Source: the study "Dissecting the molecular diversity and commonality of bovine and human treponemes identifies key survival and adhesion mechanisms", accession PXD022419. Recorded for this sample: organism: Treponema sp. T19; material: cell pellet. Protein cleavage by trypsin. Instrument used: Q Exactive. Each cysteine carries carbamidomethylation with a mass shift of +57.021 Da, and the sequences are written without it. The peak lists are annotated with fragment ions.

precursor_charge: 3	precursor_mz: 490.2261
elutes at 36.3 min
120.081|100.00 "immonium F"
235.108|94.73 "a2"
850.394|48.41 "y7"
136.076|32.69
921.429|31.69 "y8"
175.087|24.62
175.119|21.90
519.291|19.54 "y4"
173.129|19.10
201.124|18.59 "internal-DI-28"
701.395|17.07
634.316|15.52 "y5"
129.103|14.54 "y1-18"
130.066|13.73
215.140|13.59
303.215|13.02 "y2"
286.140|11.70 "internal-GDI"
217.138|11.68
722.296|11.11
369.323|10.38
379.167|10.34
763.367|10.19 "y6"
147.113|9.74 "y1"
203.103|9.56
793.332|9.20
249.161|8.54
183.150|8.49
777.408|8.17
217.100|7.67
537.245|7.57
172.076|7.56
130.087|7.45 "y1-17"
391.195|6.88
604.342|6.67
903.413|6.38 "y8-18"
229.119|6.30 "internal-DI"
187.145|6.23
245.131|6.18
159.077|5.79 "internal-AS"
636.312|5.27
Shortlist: {"DFGDIASEDTDRK": "99%"}
Theoretical neutral mass: 1467.6478 Da; Intensity explained: 59%; Backbone bonds with an ion: 7 of 12; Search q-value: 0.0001; From protein: RNA polymerase-binding protein DksA (HMPREF9195_01494, A0AA87NPW1); Position in protein: 42-54; Measured neutral mass: 1467.656 Da; Stretches of unproven order: D1-I5, T10-D11